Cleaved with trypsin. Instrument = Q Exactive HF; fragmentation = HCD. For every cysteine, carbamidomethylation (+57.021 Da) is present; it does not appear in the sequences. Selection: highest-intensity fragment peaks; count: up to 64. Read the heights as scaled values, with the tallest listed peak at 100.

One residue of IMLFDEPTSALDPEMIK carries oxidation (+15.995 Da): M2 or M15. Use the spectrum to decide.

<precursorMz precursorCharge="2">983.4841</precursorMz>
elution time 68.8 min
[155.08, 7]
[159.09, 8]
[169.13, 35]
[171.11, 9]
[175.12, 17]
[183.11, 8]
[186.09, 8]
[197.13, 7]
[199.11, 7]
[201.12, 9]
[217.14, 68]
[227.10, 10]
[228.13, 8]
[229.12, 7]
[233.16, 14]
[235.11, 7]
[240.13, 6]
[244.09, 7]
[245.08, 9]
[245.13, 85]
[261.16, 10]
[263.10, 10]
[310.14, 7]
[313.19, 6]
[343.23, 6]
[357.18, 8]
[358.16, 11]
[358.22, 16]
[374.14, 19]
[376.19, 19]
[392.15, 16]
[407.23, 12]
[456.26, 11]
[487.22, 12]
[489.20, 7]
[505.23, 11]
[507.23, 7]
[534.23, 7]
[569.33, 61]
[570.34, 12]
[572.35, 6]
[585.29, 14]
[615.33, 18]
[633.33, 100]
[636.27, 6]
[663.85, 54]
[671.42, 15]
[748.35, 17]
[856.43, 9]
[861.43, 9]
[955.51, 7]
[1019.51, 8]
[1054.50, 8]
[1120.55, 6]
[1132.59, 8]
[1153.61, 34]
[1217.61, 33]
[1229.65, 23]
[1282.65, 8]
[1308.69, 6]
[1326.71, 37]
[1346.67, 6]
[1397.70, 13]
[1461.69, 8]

IMLFDEPTSALDPEM[+15.9949]IK, modified at M15. M15, not M2, is consistent with b2 at 245.13, y5 at 633.33 and y11 at 1217.61.

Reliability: 99%
Ions assigned: 633.33 -> y5; 245.13 -> b2; 217.14 -> a2; 569.33 -> y5-CH4SO; 1153.61 -> y11-CH4SO; 1217.61 -> y11; 376.19 -> int LFD; 374.14 -> int PEM[+15.9949]; 748.35 -> y6; 358.22 -> b3; 392.15 -> int FDE; 585.29 -> int PTSALD; 487.22 -> int PEM[+15.9949]I; 407.23 -> y3; 505.23 -> int LFDE; 861.43 -> y7; 357.18 -> int PTSA; 1282.65 -> y12-CH4SO; 1461.69 -> y13; 1019.51 -> y9; 955.51 -> y9-CH4SO; 507.23 -> int MLFD; 343.23 -> y3-CH4SO; 1120.55 -> y10; 1346.67 -> y12